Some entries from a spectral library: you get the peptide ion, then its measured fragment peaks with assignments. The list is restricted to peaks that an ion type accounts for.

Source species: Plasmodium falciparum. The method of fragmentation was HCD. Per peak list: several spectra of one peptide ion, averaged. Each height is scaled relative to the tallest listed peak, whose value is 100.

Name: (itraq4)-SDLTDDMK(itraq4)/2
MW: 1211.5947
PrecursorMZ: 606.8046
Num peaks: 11
145.1078 15 whole tag
291.2143 74 y1
347.1678 30 b2
422.2557 100 y2
460.2514 8 b3
537.2816 19 y3
597.8051 13 p-H2O^2
676.3295 23 b5
753.3496 9 y5
791.3557 31 b6
866.4368 12 y6
How sure: 99%